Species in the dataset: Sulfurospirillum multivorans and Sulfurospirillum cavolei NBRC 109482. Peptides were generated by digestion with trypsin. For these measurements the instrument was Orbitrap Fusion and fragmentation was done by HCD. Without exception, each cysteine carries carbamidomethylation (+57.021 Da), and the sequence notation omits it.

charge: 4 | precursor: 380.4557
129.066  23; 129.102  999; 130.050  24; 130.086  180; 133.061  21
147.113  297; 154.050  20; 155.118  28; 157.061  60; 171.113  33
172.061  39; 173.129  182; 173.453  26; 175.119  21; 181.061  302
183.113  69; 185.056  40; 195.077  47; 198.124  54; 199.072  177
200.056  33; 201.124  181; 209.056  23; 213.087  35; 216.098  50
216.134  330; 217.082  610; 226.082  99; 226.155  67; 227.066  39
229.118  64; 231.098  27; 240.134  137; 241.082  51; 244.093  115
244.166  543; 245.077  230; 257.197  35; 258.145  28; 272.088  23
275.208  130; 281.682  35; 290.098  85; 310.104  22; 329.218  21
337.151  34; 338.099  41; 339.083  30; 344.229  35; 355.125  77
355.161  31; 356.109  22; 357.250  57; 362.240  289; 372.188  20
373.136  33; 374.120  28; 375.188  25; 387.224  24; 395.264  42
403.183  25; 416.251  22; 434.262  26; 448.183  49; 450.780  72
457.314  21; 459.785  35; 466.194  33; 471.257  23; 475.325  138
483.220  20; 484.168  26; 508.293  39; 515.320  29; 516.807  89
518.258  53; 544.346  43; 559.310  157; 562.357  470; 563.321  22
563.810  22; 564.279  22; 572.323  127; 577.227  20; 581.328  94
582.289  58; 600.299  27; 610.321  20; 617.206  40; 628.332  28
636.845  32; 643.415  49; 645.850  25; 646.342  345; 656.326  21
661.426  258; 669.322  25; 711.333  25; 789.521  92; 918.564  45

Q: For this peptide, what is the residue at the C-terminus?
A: K = lysine.

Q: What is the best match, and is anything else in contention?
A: IDEENEKVSLSKK
Confidence in the match: firm, 99%
Other possibilities: n/a

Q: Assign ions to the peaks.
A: y1 at 147.11; y2 at 275.21; y3 at 362.24; y4 at 475.33; y5 at 562.36; y5^2 at 281.68; y6 at 661.43; y7 at 789.52; y7^2 at 395.26; y8 at 918.56; y8^2 at 459.79; y9^2 at 516.81; y10^2 at 581.33; y11^2 at 645.85; b2 at 229.12; y1-18 at 129.10; y1-17 at 130.09; y2-18 at 257.20; y3-18 at 344.23; y4-18 at 457.31; y5-18 at 544.35; y6-18 at 643.42; y8-18^2 at 450.78; y9-17^2 at 508.29; y10-18^2 at 572.32; y11-18^2 at 636.85; a2 at 201.12; int(LSK) at 329.22; int(EEN-18) at 355.13; int(DEE-18) at 356.11; int(NEK) at 372.19; int(EEN) at 373.14; int(DEE) at 374.12; int(VSLS) at 387.22; int(SLSK) at 416.25; int(NEKV) at 471.26

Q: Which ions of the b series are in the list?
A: b2.

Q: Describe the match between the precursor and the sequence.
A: That is an error of 0.0 ppm, since the calculated m/z is 380.4557.

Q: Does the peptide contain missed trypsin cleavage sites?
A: 2: after K7 and K12.

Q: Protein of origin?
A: 30S ribosomal protein S1 (CFH80_07360, A0A2D3WA62, Sulfurospirillum cavolei), residues 433 to 445; number of other genes with the same peptide: 1.